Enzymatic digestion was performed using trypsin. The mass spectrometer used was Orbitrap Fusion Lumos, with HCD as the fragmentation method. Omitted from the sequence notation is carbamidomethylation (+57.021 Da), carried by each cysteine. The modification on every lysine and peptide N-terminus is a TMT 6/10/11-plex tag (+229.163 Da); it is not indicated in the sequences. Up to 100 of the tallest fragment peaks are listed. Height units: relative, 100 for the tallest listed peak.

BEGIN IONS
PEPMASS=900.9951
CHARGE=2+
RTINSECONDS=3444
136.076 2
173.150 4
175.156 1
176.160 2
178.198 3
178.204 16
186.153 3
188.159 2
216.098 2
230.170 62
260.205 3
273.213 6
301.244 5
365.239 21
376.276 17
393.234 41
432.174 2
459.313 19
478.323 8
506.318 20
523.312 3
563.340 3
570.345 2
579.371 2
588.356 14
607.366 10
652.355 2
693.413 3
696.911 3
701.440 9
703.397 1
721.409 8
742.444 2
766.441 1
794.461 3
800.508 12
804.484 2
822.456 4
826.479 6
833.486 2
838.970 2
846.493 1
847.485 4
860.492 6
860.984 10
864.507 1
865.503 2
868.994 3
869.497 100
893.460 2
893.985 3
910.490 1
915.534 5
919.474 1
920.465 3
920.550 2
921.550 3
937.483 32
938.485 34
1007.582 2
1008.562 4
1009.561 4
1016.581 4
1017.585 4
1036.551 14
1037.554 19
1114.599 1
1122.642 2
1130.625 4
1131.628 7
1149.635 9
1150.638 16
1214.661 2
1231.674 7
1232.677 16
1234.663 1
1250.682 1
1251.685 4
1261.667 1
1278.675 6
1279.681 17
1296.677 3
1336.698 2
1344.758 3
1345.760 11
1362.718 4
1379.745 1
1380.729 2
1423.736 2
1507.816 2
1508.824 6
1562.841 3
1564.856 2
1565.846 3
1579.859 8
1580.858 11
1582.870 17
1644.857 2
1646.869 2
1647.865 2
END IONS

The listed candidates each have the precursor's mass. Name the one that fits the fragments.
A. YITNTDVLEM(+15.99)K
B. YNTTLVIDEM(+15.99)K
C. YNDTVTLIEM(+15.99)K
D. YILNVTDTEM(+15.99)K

A

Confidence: 99%
Assigned peaks: 136.076 (immonium Y) | 230.170 (whole tag) | 365.239 (a1) | 376.276 (y1) | 393.234 (b1) | 432.174 (internal TNTD) | 459.313 (y2-64) | 478.323 (a2) | 506.318 (b2) | 523.312 (y2) | 579.371 (a3) | 588.356 (y3-64) | 607.366 (b3) | 652.355 (y3) | 693.413 (a4) | 701.440 (y4-64) | 703.397 (b4-18) | 721.409 (b4) | 794.461 (a5) | 800.508 (y5-64) | 822.456 (b5) | 846.493 (y5-18) | 847.485 (y5-17) | 864.507 (y5) | 868.994 (precursor-64(2+)) | 915.534 (y6-64) | 919.474 (b6-18) | 920.465 (b6-17) | 937.483 (b6) | 938.485 (b6 M+1) | 1008.562 (a7) | 1009.561 (a7 M+1) | 1016.581 (y7-64) | 1017.585 (y7-64 M+1) | 1036.551 (b7) | 1130.625 (y8-64) | 1131.628 (b8-18) | 1149.635 (b8) | 1231.674 (y9-64) | 1250.682 (a9) | 1278.675 (b9) | 1344.758 (y10-64)